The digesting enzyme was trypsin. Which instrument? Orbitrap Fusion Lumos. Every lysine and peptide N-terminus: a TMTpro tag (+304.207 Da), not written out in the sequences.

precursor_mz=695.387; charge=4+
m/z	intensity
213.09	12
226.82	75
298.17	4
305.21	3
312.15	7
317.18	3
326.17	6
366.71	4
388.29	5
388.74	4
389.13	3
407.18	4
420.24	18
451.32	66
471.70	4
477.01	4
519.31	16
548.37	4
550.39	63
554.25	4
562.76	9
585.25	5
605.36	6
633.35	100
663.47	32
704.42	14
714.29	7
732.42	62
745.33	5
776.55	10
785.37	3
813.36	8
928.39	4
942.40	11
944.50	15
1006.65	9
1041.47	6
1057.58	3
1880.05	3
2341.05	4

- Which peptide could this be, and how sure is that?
  DVNVPDIGSDEVEVTEILVK
Match probability: 99%
Lower-ranked matches: none found

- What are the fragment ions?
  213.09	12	int(PD)
226.82	75	n/a
298.17	4	n/a
305.21	3	cleaved tag
312.15	7	int(VPD)
317.18	3	n/a
326.17	6	int(PDI)
366.71	4	n/a
388.29	5	n/a
388.74	4	n/a
389.13	3	int(GSDE)
407.18	4	n/a
420.24	18	b1
451.32	66	y1
471.70	4	n/a
477.01	4	n/a
519.31	16	b2
548.37	4	n/a
550.39	63	y2
554.25	4	n/a
562.76	9	n/a
585.25	5	int(PDIGSD)
605.36	6	a3
633.35	100	b3
663.47	32	y3
704.42	14	a4
714.29	7	n/a
732.42	62	b4
745.33	5	n/a
776.55	10	y4
785.37	3	n/a
813.36	8	n/a
928.39	4	n/a
942.40	11	n/a
944.50	15	b6
1006.65	9	y6
1041.47	6	n/a
1057.58	3	b7
1880.05	3	n/a
2341.05	4	n/a

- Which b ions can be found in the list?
  b1, b2, b3, b4, b6 and b7.

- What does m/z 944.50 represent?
  Assignment for m/z 944.50: b6, i.e. the first 6 residues (DVNVPD), charge 1+.

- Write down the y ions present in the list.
  y1, y2, y3, y4 and y6.